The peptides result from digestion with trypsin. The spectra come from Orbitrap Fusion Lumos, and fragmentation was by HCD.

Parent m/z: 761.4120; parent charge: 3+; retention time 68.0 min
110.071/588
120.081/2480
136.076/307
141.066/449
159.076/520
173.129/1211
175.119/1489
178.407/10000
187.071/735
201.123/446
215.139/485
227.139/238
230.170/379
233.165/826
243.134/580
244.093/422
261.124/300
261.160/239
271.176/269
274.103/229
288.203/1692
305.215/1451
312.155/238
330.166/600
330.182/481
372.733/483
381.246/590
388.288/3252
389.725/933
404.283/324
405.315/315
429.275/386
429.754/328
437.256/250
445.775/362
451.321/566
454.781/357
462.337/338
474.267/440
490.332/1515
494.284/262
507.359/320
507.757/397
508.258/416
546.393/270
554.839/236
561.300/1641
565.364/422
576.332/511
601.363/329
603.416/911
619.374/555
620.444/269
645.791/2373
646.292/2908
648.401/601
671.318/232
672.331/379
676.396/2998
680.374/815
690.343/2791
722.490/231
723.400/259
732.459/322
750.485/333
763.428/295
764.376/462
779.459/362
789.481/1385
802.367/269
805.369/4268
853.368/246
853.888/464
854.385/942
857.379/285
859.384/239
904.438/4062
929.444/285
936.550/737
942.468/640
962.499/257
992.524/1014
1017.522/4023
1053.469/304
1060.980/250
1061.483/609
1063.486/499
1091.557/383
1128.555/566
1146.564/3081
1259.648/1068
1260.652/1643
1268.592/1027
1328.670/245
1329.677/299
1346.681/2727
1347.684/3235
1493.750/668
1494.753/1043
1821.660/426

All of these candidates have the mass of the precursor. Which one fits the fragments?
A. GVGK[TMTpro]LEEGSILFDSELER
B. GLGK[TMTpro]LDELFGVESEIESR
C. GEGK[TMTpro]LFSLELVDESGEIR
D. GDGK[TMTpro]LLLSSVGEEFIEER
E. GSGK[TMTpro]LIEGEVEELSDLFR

Option C.

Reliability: 99%
Explained peaks: y(7) = 805.369, y(8) = 904.438, y(9) = 1017.522, y(12) 13C = 1347.684, y(10) = 1146.564, b(4) = 676.396, y(6) = 690.343, y(12) = 1346.681, imm(F) = 120.081, y(2) = 288.203, y(11) 13C = 1260.652, y(5) = 561.300, int. GK[TMTpro] = 490.332, y(1) = 175.119, intact tag = 305.215, b(5) = 789.481, int. SL-CO = 173.129, y(11) = 1259.648, y(13) 13C = 1494.753, int. GK[TMTpro]L = 603.416, int. LF-CO = 233.165, b(6) = 936.550, b(2) = 187.071, y(13) = 1493.750, a(4) = 648.401, int. SLE = 330.166, int. LE = 243.134, y(10)-H2O = 1128.555, int. EGK[TMTpro] = 619.374, a(2) = 159.076, int. LE-CO = 215.139, int. SL = 201.123, y(4) = 474.267, b(3) = 244.093, y(6)-H2O = 672.331, int. GK[TMTpro]-CO = 462.337, int. GK[TMTpro]LF = 750.485, int. EGK[TMTpro]-H2O = 601.363, int. EGK[TMTpro]L = 732.459, y(12)-H2O 13C = 1329.677, int. K[TMTpro]L = 546.393, y(2)-NH3 = 271.176, y(12)-H2O = 1328.670, int. LF = 261.160, int. SLE-H2O = 312.155, int. ESG = 274.103